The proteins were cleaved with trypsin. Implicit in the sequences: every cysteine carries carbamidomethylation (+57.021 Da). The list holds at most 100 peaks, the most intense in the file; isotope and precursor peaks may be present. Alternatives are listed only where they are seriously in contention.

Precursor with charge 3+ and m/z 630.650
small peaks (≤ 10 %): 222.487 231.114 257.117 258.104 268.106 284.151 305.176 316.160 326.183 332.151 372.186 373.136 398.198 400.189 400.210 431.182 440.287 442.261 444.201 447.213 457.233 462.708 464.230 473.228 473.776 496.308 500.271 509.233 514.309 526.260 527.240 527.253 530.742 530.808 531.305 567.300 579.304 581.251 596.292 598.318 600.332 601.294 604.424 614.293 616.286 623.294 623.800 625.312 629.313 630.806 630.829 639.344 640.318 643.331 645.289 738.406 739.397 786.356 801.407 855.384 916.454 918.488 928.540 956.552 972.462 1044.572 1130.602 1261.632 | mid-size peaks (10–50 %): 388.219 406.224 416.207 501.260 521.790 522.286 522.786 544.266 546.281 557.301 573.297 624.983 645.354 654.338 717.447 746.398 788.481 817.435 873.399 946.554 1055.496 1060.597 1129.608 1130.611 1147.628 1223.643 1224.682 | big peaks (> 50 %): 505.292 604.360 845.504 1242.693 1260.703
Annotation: 258.104 b3 | 373.136 b4 | 400.210 y8-H2O++ | 447.213 y4 | 500.271 y10-H2O++ | 546.281 y5 | 579.304 y12-H2O++ | 614.293 b13-H2O++ | 623.294 b13++ | 623.800 b13++ M+1 | 624.983 precursor-NH3+++ | 625.312 precursor-NH3+++ M+1 | 645.354 y6 | 746.398 y7 | 786.356 b8 | 817.435 y8 | 855.384 b9-H2O | 873.399 b9 | 918.488 y9 | 972.462 b10 | 1055.496 b11-H2O
Best candidate: AGEDVKDASVTATVVENGK
How sure: very strong, 99%
Close rivals: none
Mods: none; Formula: C78H132N22O32; Theoretical neutral mass: 1888.9378 Da; Explained intensity: 17%; Bond coverage: 10 of 18; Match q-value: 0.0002; Order not fixed by the main ion series: A1-E3, V5-A8, E16-K19